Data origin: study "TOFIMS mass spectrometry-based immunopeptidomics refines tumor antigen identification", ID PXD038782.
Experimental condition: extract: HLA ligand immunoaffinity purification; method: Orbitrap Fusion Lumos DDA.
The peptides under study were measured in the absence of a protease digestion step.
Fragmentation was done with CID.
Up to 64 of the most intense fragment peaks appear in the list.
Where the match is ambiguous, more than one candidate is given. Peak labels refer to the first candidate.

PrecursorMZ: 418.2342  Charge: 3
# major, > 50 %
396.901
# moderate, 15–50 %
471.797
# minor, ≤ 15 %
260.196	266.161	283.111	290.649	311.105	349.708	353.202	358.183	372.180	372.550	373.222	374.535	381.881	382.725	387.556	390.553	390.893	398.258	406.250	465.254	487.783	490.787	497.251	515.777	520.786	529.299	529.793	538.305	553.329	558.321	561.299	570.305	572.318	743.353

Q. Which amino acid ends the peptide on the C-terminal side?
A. Leucine or isoleucine, written L/I.

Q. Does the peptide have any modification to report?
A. Yes, the peptide has oxidation on M1.

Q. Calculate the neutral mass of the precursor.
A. Take the m/z, subtract 1.00728, multiply what remains by 3, and you get 1251.681 Da.

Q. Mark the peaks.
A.
m/z 260.196: y2 +KL
m/z 471.797: y7(2+)
m/z 553.329: y8(2+) +Y
m/z 311.105: b2 +M(ox)Y
m/z 290.649: b4(2+) +IR
m/z 743.353: b5 +Y
m/z 372.180: b5(2+)
m/z 497.251: b7(2+) +IH
m/z 561.299: b8(2+) +K
m/z 283.111: a2
m/z 396.901: precursor-CH4SO(3+)

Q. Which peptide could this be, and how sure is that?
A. M(ox)YIRYIHKL (0.99)

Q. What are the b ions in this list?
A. b2, b4, b5, b7 and b8.

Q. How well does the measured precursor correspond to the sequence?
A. A theoretical m/z of 418.2339 puts the error at +0.8 ppm.

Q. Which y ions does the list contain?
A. y2, y7 and y8.